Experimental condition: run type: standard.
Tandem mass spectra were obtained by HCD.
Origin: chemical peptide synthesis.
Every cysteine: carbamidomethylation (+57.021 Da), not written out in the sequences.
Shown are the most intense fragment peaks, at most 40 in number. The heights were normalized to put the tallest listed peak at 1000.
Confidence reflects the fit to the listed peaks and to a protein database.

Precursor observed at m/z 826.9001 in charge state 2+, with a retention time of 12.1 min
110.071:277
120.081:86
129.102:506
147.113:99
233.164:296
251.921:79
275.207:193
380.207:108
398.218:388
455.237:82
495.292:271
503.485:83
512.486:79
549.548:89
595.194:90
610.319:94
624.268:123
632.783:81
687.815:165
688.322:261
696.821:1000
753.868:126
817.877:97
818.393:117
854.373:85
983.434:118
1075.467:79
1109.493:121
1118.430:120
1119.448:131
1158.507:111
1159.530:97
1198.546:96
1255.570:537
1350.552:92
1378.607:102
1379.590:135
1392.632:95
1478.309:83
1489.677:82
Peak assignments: {"147.113": "y1+", "275.207": "y2+", "495.292": "y4+", "610.319": "y5+", "854.373": "y7+", "983.434": "y8+", "1198.546": "y10+", "1255.570": "y11+", "1392.632": "y12+", "696.821": "y12++", "398.218": "b3+", "455.237": "b4+", "1158.507": "b10+", "1378.607": "b12+", "129.102": "y1-H2O+", "687.815": "y12-H2O++", "688.322": "y12-NH3++", "380.207": "b3-H2O+", "1489.677": "b13-NH3+", "233.164": "a2+", "818.393": "prec-NH3++", "110.071": "imm H", "120.081": "imm F"}
Proposed sequence: FIHGSKEDEDGYKK, probability 0.99
Modifications: none; Formula: C73H109N19O25; Explained intensity: 75%; Bond coverage: 9 of 13; Observed mass: 1651.786 Da